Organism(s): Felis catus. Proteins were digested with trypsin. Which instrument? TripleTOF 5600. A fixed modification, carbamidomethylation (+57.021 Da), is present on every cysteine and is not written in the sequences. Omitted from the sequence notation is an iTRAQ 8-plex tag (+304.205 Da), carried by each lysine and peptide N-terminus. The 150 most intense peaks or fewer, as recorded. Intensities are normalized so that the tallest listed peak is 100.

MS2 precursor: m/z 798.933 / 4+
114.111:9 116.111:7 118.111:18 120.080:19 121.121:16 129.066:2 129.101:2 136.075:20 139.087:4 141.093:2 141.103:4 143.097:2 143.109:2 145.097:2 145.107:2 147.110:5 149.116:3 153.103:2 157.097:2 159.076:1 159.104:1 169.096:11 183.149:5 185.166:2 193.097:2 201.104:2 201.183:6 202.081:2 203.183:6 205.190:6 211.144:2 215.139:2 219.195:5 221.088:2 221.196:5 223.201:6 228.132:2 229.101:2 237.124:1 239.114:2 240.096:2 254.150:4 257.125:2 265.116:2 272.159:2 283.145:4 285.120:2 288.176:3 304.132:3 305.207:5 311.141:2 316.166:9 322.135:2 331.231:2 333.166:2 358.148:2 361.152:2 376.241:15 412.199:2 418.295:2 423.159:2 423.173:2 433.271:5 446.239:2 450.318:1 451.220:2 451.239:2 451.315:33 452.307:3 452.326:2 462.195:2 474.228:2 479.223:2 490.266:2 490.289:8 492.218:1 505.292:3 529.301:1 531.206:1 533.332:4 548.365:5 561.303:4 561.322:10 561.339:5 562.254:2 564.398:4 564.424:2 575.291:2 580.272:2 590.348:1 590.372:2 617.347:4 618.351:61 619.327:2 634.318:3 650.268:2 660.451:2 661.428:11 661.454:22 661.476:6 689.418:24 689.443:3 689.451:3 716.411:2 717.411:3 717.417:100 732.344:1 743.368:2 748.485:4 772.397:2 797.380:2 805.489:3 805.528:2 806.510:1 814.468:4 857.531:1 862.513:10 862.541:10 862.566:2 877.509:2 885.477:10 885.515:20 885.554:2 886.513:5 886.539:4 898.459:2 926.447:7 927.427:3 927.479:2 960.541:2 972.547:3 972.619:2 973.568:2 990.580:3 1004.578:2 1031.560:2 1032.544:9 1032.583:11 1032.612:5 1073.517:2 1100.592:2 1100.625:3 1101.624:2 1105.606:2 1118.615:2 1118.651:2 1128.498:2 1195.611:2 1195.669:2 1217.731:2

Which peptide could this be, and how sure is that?
1. AGGAGVPAFYTSTGYGTLVQQGGSPIK, 99%

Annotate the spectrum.
mz,ion
451.315,y1
564.398,y2
661.454,y3
331.231,y3++
748.485,y4
862.541,y6
990.580,y7
1118.651,y8
1217.731,y9
433.271,b2
490.289,b3
561.322,b4
618.351,b5
717.417,b6
814.468,b7
885.515,b8
1032.583,b9
973.568,y7-NH3
1100.625,y8-H2O
533.332,a4
1004.578,a9
129.066,internal GA
129.101,internal GV-CO
141.103,internal PA-CO
157.097,internal GV
159.076,internal TG
169.096,internal PA
183.149,internal PI-CO
202.081,internal GGS
211.144,internal PI
215.139,internal TL
228.132,internal VQ
237.124,internal YT-CO
254.150,internal GVP
257.125,internal QQ
265.116,internal YT
272.159,internal GTL
283.145,internal FY-CO
311.141,internal FY
316.166,internal PAF
580.272,internal PAFYT
136.075,imm(Y)
114.111,reporter
116.111,reporter
118.111,reporter
121.121,reporter
886.513,b8 M+1
1101.624,y8-H2O M+1

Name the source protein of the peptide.
Succinyl-CoA:3-ketoacid-coenzyme A transferase (OXCT1, A0ABI7Z1F6), residues 147 to 173.